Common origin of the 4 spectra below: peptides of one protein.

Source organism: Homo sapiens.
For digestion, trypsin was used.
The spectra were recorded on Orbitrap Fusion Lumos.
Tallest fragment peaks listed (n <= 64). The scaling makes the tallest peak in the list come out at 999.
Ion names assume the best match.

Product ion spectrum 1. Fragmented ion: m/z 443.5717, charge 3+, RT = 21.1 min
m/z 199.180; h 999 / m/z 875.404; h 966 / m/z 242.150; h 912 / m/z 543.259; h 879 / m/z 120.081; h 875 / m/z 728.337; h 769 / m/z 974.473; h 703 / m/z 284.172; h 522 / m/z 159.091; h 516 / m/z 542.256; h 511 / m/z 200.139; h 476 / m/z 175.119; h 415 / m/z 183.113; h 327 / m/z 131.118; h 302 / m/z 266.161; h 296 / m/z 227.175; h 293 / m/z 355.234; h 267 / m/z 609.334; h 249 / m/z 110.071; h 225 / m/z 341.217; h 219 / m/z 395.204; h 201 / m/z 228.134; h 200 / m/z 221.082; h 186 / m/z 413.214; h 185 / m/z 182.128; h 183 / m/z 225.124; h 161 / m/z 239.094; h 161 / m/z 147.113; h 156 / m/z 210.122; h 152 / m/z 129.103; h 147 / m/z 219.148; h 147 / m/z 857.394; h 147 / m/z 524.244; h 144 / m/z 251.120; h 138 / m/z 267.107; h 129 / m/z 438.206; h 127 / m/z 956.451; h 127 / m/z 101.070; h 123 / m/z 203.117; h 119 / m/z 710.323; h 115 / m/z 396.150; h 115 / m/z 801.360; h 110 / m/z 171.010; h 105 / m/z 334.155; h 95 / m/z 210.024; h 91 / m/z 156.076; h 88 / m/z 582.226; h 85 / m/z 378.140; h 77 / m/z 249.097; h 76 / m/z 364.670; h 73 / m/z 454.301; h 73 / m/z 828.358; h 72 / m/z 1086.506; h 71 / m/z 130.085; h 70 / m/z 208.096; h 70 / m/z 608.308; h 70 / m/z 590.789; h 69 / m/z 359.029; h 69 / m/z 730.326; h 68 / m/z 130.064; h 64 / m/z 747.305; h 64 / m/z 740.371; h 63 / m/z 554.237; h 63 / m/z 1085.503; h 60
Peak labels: {"Imm-Q": 101.070, "Imm-H": 110.071, "Imm-F": 120.081, "y1-H2O": 129.103, "y1-NH3": 130.085, "y1": 147.113, "Imm-W": 159.091, "a2": 199.180, "internal QV-CO": 200.139, "b2": 227.175, "internal QV": 228.134, "internal LQ": 242.150, "internal EH-H2O": 249.097, "y2-H2O": 266.161, "internal EH": 267.107, "y2": 284.172, "internal FW": 334.155, "internal LQV": 341.217, "b3": 355.234, "y5²⁺": 364.670, "internal EEH-H2O": 378.140, "y3-H2O": 395.204, "internal EEH": 396.150, "y3": 413.214, "y6²⁺": 438.206, "b4": 454.301, "y4-H2O": 524.244, "y4": 542.256, "y8-NH3²⁺": 543.259, "internal WEEH": 582.226, "y9²⁺": 608.308, "y5-H2O": 710.323, "y5": 728.337, "y6-H2O": 857.394, "y6": 875.404, "y7-H2O": 956.451, "y7": 974.473, "y8-NH3": 1085.503, "y8-NH3+i": 1086.506}
Possible identities:
* ILQVFWEEHK	99%

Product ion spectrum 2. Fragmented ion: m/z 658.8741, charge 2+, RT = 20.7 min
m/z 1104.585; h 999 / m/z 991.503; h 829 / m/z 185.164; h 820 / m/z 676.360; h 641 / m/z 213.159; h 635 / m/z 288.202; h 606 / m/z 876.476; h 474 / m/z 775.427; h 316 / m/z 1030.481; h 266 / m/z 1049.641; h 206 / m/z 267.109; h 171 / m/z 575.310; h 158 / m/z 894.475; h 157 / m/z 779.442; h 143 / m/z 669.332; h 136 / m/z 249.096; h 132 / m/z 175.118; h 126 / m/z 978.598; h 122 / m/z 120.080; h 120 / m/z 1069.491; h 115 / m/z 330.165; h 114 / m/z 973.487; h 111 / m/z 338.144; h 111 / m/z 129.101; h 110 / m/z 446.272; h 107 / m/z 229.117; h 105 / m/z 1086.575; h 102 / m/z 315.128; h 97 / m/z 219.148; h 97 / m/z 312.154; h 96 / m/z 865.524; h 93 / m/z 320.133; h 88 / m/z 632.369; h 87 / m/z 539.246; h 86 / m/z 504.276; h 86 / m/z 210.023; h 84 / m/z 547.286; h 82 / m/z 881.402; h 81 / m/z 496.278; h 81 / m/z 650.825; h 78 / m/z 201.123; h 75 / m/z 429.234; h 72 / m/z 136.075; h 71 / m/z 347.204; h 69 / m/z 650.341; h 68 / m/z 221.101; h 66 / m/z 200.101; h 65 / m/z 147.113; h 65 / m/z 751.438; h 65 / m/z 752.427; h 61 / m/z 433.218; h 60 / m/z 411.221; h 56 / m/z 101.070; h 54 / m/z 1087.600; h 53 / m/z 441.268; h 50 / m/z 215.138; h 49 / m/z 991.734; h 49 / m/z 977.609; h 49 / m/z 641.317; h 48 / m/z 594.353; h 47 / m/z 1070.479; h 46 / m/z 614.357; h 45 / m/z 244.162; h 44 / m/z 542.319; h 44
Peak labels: {"y1": 175.118, "a2": 185.164, "internal TV": 201.123, "b2": 213.159, "internal ID": 229.117, "internal IDT-H2O": 312.154, "internal IDT": 330.165, "y3": 347.204, "internal VIDT": 429.234, "b4": 441.268, "y4": 446.272, "b5": 542.319, "y5": 575.310, "y6": 676.360, "y7": 775.427, "y8": 876.476, "y9-H2O": 973.487, "y9": 991.503, "y10-H2O": 1086.575, "y10": 1104.585}
Possible identities:
* LVIDTVTEVTAR	99%

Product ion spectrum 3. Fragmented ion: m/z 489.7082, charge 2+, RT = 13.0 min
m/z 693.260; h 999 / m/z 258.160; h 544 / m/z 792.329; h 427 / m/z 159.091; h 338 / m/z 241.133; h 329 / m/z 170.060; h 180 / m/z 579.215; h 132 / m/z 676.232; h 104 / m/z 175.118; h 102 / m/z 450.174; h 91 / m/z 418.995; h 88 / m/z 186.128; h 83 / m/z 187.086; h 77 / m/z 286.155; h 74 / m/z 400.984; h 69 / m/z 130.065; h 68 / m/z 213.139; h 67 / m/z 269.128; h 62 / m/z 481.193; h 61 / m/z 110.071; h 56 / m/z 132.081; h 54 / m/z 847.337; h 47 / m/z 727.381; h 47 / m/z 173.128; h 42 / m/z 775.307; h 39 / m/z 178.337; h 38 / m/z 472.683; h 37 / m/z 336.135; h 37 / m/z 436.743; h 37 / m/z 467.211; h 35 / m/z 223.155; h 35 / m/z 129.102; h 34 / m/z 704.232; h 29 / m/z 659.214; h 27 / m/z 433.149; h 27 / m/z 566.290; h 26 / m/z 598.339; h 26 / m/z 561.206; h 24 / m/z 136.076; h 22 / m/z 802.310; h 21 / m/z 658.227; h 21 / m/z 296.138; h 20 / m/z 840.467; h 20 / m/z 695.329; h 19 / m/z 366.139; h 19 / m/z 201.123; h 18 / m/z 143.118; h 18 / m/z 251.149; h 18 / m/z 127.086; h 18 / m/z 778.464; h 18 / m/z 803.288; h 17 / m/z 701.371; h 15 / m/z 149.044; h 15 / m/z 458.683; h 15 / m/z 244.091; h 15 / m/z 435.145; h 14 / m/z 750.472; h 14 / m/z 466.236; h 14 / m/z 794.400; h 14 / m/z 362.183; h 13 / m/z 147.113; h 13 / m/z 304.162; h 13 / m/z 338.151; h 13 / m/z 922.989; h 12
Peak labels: {"Imm-W": 159.091, "y1": 175.118, "internal NE": 244.091, "a2": 258.160, "b2": 286.155, "y2": 336.135, "y3-NH3": 433.149, "y3": 450.174, "precursor-NH3²⁺": 481.193, "y4-H2O": 561.206, "y4": 579.215, "y5-NH3": 676.232, "y5": 693.260, "y6-NH3": 775.307, "y6": 792.329}
Possible identities:
* WVNENC[Carboxymethyl]R	99%

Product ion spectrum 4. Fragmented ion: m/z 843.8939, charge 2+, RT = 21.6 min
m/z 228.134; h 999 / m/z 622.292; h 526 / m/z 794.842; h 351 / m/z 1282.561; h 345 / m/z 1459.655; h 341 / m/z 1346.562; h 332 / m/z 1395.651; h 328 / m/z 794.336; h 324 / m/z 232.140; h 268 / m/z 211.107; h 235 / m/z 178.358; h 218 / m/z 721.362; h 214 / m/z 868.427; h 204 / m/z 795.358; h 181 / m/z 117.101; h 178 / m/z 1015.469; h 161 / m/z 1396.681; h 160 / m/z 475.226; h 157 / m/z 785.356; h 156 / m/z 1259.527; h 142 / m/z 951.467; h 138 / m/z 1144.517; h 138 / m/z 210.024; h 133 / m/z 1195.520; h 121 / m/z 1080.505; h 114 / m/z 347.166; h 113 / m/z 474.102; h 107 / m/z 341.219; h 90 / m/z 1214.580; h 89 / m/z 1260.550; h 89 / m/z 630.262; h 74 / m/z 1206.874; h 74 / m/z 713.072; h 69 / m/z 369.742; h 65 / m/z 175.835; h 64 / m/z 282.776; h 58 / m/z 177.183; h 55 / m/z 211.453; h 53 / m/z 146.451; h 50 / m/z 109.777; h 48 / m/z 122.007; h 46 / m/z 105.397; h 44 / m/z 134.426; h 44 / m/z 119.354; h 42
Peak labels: {"b2-NH3": 211.107, "b2": 228.134, "y2": 232.140, "b3": 341.219, "y3": 347.166, "y4": 475.226, "y5": 622.292, "y10²⁺": 630.262, "y6": 721.362, "y13-H2O²⁺": 785.356, "y7": 868.427, "y8-CH4SO": 951.467, "y8": 1015.469, "y9-CH4SO": 1080.505, "y9": 1144.517, "b10-NH3": 1195.520, "y10": 1259.527, "y11-CH4SO": 1282.561, "y11": 1346.562, "y12-CH4SO": 1395.651, "y12": 1459.655}
Possible identities:
* VQLSDEM[Oxidation]FVFQDGR	99%

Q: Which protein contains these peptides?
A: Protein chibby homolog 2 (CBY2, Q8NA61).

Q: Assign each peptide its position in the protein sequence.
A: VQLSDEMFVFQDGR (121-134), WVNENCR (135-141), ILQVFWEEHK (195-204), LVIDTVTEVTAR (412-423).

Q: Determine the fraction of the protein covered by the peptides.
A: 43 of 448 residues covered (10%).